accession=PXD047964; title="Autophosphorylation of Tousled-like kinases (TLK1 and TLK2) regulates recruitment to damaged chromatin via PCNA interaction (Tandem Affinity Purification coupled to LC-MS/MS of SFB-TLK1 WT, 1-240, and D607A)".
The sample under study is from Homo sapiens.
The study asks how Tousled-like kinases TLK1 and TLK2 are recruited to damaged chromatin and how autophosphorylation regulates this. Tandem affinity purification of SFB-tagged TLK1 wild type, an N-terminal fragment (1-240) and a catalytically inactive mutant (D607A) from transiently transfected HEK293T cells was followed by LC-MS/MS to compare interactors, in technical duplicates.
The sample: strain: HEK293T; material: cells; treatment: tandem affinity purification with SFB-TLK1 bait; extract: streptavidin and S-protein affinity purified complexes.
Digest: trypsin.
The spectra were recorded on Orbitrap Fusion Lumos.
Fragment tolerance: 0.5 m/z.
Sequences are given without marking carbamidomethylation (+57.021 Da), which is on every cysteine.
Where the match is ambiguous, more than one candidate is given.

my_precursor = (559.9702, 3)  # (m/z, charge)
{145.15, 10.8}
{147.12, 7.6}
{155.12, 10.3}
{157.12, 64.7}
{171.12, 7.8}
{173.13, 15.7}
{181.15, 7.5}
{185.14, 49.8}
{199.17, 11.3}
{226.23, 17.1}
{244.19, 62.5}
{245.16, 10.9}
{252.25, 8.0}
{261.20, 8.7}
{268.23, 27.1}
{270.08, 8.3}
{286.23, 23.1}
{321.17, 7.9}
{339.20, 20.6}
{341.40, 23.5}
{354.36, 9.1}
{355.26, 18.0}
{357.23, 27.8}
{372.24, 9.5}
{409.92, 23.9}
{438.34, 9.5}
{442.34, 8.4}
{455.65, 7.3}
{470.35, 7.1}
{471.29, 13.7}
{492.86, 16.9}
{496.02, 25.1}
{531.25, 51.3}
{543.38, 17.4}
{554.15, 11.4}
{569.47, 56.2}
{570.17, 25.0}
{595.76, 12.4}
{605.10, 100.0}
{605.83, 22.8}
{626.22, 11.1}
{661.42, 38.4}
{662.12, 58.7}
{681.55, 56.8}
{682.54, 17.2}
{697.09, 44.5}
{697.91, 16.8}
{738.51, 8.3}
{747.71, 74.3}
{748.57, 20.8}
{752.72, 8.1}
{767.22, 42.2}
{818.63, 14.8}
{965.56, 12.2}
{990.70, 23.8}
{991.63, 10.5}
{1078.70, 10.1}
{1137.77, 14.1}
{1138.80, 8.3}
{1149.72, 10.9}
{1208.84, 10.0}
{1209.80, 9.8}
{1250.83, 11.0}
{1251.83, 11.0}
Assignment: SPTALAFGDHPIVQPK [99%]
Elemental formula: C77H120N20O22; Precursor mass error: +0.1 ppm; Matched intensity: 69%; Precursor neutral mass: 1676.889 Da; Termini: one end was not made by the enzyme; Stretches of unproven order: G8-D9, P11-I12
Peaks accounted for:
{145.15, 10.8} ?
{147.12, 7.6} y1
{155.12, 10.3} ?
{157.12, 64.7} a2
{171.12, 7.8} ?
{173.13, 15.7} ?
{181.15, 7.5} ?
{185.14, 49.8} b2
{199.17, 11.3} ?
{226.23, 17.1} y2-H2O
{244.19, 62.5} y2
{245.16, 10.9} ?
{252.25, 8.0} ?
{261.20, 8.7} ?
{268.23, 27.1} b3-H2O
{270.08, 8.3} ?
{286.23, 23.1} b3
{321.17, 7.9} ?
{339.20, 20.6} b4-H2O
{341.40, 23.5} y6^2+
{354.36, 9.1} y3-H2O
{355.26, 18.0} y3-NH3
{357.23, 27.8} b4
{372.24, 9.5} y3
{409.92, 23.9} y7^2+
{438.34, 9.5} ?
{442.34, 8.4} a5
{455.65, 7.3} ?
{470.35, 7.1} b5
{471.29, 13.7} y4
{492.86, 16.9} ?
{496.02, 25.1} y9^2+
{531.25, 51.3} y15^3+
{543.38, 17.4} ?
{554.15, 11.4} p-H2O^3+
{569.47, 56.2} y10^2+
{570.17, 25.0} ?
{595.76, 12.4} ?
{605.10, 100.0} y11^2+
{605.83, 22.8} ?
{626.22, 11.1} ?
{661.42, 38.4} y12^2+
{662.12, 58.7} ?
{681.55, 56.8} y6
{682.54, 17.2} y6 M+1
{697.09, 44.5} y13^2+
{697.91, 16.8} ?
{738.51, 8.3} y14-H2O^2+
{747.71, 74.3} y14^2+
{748.57, 20.8} ?
{752.72, 8.1} ?
{767.22, 42.2} ?
{818.63, 14.8} y7
{965.56, 12.2} ?
{990.70, 23.8} y9
{991.63, 10.5} y9 M+1
{1078.70, 10.1} ?
{1137.77, 14.1} y10
{1138.80, 8.3} y10 M+1
{1149.72, 10.9} ?
{1208.84, 10.0} y11
{1209.80, 9.8} ?
{1250.83, 11.0} ?
{1251.83, 11.0} ?